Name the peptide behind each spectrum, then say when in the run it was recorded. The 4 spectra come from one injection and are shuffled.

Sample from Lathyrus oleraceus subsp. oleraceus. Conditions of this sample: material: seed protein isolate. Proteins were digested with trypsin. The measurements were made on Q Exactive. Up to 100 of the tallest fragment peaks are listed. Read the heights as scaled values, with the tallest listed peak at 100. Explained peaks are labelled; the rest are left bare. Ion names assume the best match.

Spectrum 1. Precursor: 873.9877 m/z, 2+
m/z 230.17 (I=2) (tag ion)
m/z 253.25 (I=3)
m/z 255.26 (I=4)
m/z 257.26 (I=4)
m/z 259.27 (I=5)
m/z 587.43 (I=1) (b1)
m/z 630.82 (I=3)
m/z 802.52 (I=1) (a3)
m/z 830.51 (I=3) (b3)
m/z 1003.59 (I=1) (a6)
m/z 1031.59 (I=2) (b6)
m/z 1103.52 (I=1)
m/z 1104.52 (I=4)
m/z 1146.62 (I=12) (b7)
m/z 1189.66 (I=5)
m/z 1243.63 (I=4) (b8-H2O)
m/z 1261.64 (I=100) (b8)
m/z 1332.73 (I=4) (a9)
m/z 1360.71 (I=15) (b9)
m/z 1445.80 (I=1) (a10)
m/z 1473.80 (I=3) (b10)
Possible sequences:
- [+229.1629]-K[+229.1629]NEGGSDDVIIAA, very high, 99%
Recorded at 46.4 min

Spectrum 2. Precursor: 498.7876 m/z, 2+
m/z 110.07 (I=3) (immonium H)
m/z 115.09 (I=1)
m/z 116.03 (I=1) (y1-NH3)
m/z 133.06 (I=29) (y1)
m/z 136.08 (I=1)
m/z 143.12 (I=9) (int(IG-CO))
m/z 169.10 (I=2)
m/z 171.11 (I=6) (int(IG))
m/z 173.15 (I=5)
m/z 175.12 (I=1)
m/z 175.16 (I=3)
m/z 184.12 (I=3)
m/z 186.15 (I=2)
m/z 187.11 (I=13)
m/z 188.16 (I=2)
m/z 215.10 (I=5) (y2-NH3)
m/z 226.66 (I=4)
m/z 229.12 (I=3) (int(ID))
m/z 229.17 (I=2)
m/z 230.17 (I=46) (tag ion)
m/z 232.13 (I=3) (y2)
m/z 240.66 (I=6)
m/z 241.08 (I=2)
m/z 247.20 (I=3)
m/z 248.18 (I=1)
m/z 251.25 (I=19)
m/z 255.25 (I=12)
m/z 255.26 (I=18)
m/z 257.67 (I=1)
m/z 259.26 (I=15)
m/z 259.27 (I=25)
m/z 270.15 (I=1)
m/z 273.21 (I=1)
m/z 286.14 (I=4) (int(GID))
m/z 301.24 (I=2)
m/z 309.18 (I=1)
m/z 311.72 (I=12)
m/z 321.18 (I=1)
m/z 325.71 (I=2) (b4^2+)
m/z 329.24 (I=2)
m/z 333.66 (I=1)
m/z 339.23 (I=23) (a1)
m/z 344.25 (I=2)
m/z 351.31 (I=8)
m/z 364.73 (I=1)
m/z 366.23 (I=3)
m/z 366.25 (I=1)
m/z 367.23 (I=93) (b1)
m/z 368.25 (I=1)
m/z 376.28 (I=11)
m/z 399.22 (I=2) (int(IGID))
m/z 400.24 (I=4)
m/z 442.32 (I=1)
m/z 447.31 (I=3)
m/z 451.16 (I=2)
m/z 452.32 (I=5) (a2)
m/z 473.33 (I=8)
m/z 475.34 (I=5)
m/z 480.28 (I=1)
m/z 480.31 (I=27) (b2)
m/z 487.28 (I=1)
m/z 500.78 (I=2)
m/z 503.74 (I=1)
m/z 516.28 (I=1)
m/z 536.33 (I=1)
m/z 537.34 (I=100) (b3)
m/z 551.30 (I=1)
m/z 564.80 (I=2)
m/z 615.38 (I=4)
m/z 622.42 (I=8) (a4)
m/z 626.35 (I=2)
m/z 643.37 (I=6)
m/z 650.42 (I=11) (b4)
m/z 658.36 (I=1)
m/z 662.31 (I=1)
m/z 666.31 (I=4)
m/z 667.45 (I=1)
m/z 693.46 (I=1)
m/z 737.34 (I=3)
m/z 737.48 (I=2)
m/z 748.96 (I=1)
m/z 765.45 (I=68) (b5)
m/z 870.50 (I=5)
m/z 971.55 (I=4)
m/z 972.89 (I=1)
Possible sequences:
- [+229.1629]-HIGIDVN, high, 95%
Recorded at 39.1 min

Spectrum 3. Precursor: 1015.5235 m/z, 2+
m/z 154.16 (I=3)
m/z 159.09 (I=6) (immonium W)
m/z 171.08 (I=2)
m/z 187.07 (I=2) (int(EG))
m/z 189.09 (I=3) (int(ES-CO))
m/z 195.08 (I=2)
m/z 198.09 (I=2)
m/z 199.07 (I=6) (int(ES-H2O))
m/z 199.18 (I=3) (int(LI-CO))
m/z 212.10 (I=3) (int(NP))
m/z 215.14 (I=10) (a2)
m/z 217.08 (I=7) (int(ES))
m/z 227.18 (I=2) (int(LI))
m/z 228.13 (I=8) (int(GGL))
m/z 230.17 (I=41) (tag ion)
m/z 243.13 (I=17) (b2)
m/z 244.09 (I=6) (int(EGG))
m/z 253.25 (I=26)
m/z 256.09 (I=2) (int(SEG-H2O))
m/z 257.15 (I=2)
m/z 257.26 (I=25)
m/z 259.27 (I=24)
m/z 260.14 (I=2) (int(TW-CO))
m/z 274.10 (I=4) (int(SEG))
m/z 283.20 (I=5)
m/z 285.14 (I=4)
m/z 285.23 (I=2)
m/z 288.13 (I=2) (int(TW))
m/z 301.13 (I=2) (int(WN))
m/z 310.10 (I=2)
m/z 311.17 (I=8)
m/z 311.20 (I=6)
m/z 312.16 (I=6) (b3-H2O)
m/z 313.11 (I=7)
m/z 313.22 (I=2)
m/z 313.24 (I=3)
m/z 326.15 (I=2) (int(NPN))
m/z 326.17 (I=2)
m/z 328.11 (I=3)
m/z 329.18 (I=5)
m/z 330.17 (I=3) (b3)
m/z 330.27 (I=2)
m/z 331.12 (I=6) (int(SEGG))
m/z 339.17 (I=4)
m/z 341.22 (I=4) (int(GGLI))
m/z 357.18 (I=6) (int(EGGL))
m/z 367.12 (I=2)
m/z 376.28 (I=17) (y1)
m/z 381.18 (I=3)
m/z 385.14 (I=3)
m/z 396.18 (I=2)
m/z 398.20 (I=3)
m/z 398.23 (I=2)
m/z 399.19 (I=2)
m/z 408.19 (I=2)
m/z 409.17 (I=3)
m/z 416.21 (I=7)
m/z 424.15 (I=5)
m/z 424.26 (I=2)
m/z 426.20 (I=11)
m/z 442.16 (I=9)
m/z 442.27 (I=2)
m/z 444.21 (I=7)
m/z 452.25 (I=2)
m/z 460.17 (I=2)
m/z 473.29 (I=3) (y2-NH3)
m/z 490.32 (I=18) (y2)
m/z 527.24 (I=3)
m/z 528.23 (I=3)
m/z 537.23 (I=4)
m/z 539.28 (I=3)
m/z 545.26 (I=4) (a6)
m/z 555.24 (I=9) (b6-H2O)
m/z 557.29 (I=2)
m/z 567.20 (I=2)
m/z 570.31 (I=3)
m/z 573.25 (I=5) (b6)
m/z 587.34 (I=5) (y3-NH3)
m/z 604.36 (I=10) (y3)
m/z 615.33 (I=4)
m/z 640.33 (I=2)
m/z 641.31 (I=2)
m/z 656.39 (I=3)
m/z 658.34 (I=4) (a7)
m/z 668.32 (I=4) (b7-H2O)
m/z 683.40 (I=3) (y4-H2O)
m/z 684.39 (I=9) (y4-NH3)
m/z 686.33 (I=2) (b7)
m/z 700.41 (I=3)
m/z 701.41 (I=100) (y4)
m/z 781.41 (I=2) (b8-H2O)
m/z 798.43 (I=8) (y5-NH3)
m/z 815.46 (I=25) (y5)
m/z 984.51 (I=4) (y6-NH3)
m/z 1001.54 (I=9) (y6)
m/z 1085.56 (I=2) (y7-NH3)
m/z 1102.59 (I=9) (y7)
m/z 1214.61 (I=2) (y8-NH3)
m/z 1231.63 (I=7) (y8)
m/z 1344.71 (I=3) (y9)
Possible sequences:
- IESEGGLIETWNPNNK[+229.1629], very high, 99%
Recorded at 55.7 min

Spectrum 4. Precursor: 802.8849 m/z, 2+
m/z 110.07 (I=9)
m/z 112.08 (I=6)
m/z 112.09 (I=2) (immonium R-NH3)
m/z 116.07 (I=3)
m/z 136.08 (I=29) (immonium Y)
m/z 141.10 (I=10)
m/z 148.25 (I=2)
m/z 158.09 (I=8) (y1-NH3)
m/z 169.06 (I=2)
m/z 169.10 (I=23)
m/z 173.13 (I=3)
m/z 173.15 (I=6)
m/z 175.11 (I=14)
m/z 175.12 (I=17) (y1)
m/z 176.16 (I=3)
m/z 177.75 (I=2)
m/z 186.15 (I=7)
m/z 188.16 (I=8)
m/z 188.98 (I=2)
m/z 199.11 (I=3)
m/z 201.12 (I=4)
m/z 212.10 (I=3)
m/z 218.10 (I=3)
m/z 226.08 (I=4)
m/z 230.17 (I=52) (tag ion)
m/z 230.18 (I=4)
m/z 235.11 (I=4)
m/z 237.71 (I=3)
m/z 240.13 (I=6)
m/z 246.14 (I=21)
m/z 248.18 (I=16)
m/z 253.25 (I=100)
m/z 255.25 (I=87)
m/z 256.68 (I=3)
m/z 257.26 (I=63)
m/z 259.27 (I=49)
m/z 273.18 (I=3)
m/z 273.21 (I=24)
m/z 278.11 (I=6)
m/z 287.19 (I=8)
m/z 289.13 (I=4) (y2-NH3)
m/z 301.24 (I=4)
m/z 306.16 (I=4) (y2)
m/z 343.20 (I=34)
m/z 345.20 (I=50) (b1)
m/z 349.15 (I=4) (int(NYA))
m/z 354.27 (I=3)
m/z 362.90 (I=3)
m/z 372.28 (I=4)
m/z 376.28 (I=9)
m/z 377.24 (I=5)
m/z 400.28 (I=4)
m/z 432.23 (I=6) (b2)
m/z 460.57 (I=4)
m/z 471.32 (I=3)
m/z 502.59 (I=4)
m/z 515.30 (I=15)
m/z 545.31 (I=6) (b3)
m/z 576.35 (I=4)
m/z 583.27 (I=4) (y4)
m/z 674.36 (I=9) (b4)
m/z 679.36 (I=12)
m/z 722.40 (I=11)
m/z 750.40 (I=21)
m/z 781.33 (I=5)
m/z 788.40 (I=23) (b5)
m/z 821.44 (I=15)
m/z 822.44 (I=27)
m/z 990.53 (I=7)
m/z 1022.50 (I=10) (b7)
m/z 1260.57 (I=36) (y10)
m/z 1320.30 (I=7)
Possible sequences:
- [+229.1629]-N[+0.9840]SLENYAYNMR, very high, 99%
Recorded at 49.6 min